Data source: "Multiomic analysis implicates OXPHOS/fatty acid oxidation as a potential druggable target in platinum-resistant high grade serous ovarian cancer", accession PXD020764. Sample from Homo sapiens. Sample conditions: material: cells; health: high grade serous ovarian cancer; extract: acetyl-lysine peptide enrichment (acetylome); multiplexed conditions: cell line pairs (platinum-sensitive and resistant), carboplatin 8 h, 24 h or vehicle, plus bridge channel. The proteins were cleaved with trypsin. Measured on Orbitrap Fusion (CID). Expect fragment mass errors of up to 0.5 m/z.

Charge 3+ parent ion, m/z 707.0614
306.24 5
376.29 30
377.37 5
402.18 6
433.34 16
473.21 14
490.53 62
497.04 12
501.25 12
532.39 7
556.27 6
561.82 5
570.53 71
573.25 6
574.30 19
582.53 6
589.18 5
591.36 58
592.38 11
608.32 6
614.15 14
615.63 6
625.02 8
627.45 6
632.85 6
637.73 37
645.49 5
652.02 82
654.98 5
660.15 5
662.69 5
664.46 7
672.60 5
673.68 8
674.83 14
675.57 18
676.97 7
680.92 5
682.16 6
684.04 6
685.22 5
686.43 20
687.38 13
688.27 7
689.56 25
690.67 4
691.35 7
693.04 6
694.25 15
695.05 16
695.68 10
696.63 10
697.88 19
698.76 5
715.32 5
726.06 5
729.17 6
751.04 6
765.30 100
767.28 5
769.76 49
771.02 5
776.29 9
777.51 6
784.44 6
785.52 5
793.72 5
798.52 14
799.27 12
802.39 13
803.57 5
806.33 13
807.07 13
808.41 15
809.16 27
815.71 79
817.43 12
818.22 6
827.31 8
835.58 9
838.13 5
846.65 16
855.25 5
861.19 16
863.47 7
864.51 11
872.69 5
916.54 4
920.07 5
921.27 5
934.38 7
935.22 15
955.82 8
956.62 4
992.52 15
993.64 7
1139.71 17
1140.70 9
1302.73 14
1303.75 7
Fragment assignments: b11^2 = 765.30; b9^2 = 652.02; b12^2 = 815.71; b8^2 = 570.53; y2 = 490.53; y3 = 591.36; y1 = 376.29; y4-H2O = 686.43; y3-NH3 = 574.30; b8 = 1139.71; y10^2 = 694.25; b7 = 992.52; y2-NH3 = 473.21; b9 = 1302.73; b7^2 = 497.04; y5 = 817.43; y3+i = 592.38; b5 = 864.51; b8+i = 1140.70; b9+i = 1303.75; b7+i = 993.64; y1+i = 377.37
First choice: (+229.16)-LNEFMAGFYIITNK(+229.16)
Reliability: high
Mass error: +1.6 ppm
Bond coverage: 8 of 13
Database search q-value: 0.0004
Protein: Structural maintenance of chromosomes protein 4 (SMC4, Q9NTJ3)
Protein positions: 1132-1145
Organism: Homo sapiens
Measured neutral mass: 2118.162 Da